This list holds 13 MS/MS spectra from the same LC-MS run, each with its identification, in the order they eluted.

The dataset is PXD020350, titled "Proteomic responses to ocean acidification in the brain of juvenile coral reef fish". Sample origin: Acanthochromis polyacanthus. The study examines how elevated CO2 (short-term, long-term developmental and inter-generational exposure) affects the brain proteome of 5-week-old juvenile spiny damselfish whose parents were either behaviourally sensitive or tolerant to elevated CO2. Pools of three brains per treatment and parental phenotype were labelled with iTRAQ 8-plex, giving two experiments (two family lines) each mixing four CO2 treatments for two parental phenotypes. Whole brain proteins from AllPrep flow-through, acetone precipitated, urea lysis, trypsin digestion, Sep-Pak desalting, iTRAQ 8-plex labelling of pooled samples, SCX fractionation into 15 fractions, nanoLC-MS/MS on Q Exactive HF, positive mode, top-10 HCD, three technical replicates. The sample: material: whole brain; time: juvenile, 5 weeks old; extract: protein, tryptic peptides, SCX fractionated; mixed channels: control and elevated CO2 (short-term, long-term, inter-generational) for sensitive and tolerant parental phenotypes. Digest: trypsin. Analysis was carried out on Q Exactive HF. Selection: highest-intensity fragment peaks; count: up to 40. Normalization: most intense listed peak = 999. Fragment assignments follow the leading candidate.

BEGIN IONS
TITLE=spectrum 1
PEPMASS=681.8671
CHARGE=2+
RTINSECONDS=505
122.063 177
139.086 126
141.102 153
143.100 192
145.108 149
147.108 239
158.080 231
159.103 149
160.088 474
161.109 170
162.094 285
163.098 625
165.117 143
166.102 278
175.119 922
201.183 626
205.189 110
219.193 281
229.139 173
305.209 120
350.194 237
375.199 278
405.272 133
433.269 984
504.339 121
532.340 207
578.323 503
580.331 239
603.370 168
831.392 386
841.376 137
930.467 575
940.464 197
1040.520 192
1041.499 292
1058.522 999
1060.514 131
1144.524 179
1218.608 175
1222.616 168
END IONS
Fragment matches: y1 at 175.119, y3 at 375.199, y7 at 831.392, y8 at 930.467, b1 at 433.269, b2 at 532.340, b3 at 603.370, a1 at 405.272, a2 at 504.339
Putative peptide: (itraq8)-QVAQQEAER
Estimated probability: 99%
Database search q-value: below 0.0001

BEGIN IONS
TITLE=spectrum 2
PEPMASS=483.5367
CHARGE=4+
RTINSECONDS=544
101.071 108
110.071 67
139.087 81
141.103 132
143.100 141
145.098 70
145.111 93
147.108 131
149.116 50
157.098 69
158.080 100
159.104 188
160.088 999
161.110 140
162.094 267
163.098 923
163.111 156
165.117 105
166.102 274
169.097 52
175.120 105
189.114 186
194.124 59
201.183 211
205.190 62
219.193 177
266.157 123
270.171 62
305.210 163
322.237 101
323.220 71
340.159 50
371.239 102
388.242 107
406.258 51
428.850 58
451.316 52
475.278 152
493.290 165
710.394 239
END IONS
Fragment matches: y1 at 175.120, y3 at 371.239, y6 at 710.394, b1 at 406.258, b2 at 493.290, b2-H2O at 475.278, immonium Q at 101.071, tag ion at 305.210
Putative peptide: (itraq8)-TSPAK(itraq8)QPNQPVR
Estimated probability: 90%
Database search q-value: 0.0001

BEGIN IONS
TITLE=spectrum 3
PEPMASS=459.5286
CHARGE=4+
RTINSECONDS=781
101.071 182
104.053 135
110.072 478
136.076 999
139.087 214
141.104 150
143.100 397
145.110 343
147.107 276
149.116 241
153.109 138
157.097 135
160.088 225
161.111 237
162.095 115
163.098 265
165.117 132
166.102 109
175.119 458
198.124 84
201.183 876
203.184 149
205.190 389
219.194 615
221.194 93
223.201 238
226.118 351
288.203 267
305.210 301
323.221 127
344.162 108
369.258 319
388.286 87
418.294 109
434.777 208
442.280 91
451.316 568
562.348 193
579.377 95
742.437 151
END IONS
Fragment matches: y1 at 451.316, y2 at 579.377, y3 at 742.437, b1(2+) at 369.258, b2(2+) at 434.777, y2-NH3 at 562.348, immonium Q at 101.071, immonium M at 104.053, immonium Y at 136.076, tag ion at 305.210
Putative peptide: (itraq8)-K(itraq8)MPQYQK(itraq8)
Estimated probability: 99%
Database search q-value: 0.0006

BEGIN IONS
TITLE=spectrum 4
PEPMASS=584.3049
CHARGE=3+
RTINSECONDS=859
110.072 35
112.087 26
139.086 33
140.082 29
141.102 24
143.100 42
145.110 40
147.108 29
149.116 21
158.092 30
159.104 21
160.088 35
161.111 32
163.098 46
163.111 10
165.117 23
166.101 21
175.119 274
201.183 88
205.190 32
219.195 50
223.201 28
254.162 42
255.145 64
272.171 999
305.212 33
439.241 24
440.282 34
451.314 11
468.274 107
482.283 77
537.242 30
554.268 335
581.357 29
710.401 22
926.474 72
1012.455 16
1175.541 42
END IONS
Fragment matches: y1 at 175.119, y2 at 272.171, b1 at 468.274, b2 at 581.357, b3 at 710.401, b5 at 926.474, y1-NH3 at 158.092, y2-H2O at 254.162, y2-NH3 at 255.145, a1 at 440.282, internal PANR at 439.241, internal PANRD at 554.268, immonium R-NH3 at 112.087, tag ion at 305.212
Putative peptide: (itraq8)-YIETDPANRDPR
Estimated probability: 99%
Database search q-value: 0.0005

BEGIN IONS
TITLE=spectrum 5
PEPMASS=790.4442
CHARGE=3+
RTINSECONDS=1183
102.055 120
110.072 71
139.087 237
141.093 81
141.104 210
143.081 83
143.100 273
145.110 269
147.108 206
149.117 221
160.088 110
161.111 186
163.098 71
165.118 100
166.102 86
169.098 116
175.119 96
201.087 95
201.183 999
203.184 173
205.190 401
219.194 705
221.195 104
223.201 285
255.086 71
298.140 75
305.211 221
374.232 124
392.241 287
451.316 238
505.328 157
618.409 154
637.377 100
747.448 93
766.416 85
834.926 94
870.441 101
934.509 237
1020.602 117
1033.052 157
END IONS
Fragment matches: y1 at 451.316, y8 at 1020.602, b1 at 392.241, b2 at 505.328, b3 at 618.409, b4 at 747.448, immonium E at 102.055, tag ion at 305.211
Putative peptide: (itraq8)-SLLETEESRPIGTGGSK(itraq8)
Estimated probability: 90%
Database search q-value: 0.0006

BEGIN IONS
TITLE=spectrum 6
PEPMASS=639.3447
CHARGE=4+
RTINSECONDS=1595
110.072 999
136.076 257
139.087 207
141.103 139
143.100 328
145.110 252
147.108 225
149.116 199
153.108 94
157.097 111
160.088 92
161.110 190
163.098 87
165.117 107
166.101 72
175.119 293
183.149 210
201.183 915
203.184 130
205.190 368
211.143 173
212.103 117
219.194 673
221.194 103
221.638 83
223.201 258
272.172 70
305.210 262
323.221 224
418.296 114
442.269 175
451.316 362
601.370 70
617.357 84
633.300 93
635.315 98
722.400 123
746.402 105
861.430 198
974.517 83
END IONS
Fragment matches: y1 at 175.119, y5 at 617.357, y6 at 746.402, y7 at 861.430, y8 at 974.517, b7(2+) at 722.400, immonium H at 110.072, immonium Y at 136.076, tag ion at 305.210
Putative peptide: (itraq8)-AK(itraq8)DELYDHLDELEVTR
Estimated probability: 90%
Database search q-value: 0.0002

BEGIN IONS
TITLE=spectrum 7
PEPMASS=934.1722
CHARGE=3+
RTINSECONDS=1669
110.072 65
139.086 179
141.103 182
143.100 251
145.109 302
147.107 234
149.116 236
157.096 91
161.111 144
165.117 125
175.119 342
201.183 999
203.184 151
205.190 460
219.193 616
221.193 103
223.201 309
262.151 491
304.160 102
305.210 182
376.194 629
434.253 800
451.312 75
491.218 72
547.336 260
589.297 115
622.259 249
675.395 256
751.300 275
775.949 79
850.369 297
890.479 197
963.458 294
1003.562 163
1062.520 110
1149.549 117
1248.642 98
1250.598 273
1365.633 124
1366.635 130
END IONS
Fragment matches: y1 at 175.119, y2 at 262.151, y3 at 376.194, y4 at 491.218, y5 at 622.259, y6 at 751.300, y7 at 850.369, y8 at 963.458, y9 at 1062.520, y10 at 1149.549, y11 at 1250.598, y12 at 1365.633, b1 at 434.253, b2 at 547.336, b3 at 675.395, b5 at 890.479, b6 at 1003.562, b8(2+) at 775.949, tag ion at 305.210, y12 iso1 at 1366.635
Putative peptide: (itraq8)-ELQSQIK(itraq8)DTSVIVEMDNSR
Estimated probability: 99%
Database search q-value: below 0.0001

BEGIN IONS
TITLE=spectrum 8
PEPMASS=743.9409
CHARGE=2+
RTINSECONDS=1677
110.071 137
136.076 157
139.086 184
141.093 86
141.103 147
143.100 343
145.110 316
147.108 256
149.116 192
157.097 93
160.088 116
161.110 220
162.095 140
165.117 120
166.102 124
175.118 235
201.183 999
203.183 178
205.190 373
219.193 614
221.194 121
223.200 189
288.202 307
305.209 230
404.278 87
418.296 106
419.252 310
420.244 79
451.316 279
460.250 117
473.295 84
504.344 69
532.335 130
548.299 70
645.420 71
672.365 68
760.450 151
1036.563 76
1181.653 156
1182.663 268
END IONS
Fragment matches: y1 at 451.316, b1 at 419.252, b2 at 532.335, b3 at 645.420, b4 at 760.450, b6 at 1036.563, a2 at 504.344, tag ion at 305.209
Putative peptide: (itraq8)-NLLDEFK(itraq8)
Estimated probability: 90%
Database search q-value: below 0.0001

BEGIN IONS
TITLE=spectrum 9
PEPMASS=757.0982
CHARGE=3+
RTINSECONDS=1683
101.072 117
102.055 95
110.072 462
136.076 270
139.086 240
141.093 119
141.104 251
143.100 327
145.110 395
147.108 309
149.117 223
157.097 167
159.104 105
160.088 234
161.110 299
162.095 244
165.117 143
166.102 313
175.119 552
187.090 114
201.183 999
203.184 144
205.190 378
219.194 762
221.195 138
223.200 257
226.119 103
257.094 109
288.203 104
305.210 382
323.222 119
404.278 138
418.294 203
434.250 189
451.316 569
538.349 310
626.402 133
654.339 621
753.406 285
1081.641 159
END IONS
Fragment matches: y1 at 175.119, y2 at 288.203, y5 at 626.402, y9 at 1081.641, b1 at 434.250, immonium Q at 101.072, immonium E at 102.055
Putative peptide: (itraq8)-EATIRPTDNIEVPQLIR
Estimated probability: 90%
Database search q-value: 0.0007

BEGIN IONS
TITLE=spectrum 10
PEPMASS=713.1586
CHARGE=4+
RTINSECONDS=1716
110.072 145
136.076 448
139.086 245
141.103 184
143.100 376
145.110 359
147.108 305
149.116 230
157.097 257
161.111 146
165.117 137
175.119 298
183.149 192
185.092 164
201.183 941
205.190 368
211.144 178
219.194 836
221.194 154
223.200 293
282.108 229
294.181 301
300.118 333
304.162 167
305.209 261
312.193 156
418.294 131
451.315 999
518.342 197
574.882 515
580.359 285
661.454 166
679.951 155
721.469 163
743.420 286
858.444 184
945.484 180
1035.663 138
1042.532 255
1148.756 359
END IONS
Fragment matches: y1 at 451.315, y2 at 580.359, y3 at 743.420, y4 at 858.444, y5 at 945.484, y6 at 1042.532, b4 at 1035.663, b4(2+) at 518.342, b5 at 1148.756, b5(2+) at 574.882, b7(2+) at 679.951, b8-H2O(2+) at 721.469, internal PSD-H2O at 282.108, internal PLT-H2O at 294.181, internal PSD at 300.118, internal PLT at 312.193, immonium Y at 136.076, tag ion at 305.209
Putative peptide: (itraq8)-K(itraq8)QGLLPLTFSNPSDYEK(itraq8)
Estimated probability: 99%
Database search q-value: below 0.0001

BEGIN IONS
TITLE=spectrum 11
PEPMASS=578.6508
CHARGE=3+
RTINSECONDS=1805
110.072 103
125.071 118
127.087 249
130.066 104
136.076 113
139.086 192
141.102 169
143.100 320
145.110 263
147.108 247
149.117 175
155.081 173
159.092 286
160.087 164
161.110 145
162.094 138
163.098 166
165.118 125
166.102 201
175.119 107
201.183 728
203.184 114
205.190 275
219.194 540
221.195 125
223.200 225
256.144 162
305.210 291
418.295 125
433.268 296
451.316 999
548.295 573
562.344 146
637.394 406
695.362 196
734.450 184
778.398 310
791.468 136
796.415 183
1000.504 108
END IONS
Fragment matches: y1 at 451.316, y2 at 637.394, y3 at 734.450, y4 at 791.468, b1 at 433.268, b2 at 548.295, b3 at 695.362, b4 at 796.415, b6 at 1000.504, b4-H2O at 778.398, immonium W at 159.092, tag ion at 305.210
Putative peptide: (itraq8)-QDFTFGPWK(itraq8)
Estimated probability: 99%
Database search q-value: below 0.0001

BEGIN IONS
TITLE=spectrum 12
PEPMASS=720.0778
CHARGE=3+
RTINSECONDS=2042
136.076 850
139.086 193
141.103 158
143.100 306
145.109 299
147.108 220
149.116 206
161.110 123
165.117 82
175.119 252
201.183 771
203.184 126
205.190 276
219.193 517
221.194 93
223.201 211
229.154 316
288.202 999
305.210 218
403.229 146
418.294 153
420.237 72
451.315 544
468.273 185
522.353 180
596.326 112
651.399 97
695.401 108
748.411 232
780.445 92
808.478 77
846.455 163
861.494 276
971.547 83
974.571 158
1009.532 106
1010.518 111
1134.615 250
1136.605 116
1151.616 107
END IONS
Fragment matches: y1 at 451.315, y3 at 651.399, y4 at 780.445, b5 at 748.411, b6 at 861.494, b7 at 974.571, immonium Y at 136.076, tag ion at 305.210
Putative peptide: (itraq8)-SGDIALLYLQEAEK(itraq8)
Estimated probability: 90%
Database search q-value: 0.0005
Probable second peptide in the scan: (itraq8)-YQVILDDLR, 2+, precursor 719.91. Ions: y1 at 175.119, y2 at 288.202, y3 at 403.229, b3 at 695.401, b4 at 808.478, y8 at 971.547, b7 at 1151.616

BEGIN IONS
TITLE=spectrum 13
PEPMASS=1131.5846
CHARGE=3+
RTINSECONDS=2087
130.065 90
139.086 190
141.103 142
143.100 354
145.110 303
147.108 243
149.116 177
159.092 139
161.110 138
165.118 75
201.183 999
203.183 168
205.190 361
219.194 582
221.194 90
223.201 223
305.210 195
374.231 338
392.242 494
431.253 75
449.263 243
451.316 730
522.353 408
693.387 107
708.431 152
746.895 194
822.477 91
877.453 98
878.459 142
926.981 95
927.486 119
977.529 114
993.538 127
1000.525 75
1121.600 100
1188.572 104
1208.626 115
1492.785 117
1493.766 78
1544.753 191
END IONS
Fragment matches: y1 at 451.316, y2 at 522.353, y3 at 708.431, y4 at 822.477, y6 at 993.538, y8 at 1121.600, y9 at 1208.626, b1 at 392.242, b2 at 449.263, b4 at 693.387, b6 at 878.459, b7 at 977.529, b11 at 1492.785, b11(2+) at 746.895, b13(2+) at 877.453, b14(2+) at 926.981, b15(2+) at 1000.525, b2-H2O at 431.253, immonium W at 159.092, tag ion at 305.210, b14(2+) iso1 at 927.486
Putative peptide: (itraq8)-SGPFGQVFRPDNFVFGQSGAGNNWAK(itraq8)
Estimated probability: 99%
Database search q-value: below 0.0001